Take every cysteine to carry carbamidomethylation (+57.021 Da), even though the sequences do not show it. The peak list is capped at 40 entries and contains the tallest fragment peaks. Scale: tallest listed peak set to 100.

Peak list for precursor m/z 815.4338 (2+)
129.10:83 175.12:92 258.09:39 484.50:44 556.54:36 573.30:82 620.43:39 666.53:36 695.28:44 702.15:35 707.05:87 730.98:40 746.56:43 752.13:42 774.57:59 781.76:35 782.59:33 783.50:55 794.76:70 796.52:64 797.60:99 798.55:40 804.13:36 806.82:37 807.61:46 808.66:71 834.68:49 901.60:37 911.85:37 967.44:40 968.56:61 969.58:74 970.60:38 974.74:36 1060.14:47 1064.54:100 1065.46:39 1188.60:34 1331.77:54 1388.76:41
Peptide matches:
* KLGPGIYSQIPEGDR (prob. 90%)
Modifications: none
Monoisotopic mass: 1628.8522 Da
Error: +0.5 ppm
Intensity explained: 25%
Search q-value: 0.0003
Protein: Trypsin domain-containing protein (TGME49_262920, S8F4S0)
Residues: 598-612
Species: Toxoplasma gondii
Observed mass: 1628.853 Da
Fragment ions:
ion	m/z
y1+	175.12
y5+	573.30
y8+	901.60
y9+	1064.54
y12+	1331.77
y12++	666.53
y13+	1388.76
prec-H2O++	806.82
y9+ isotope	1065.46

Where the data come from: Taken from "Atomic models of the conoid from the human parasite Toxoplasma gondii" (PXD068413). Sample organism: Toxoplasma gondii. The protease used was trypsin. The mass spectrometer used for acquisition was Orbitrap Eclipse. Fragment m/z values are accurate only to about 0.5.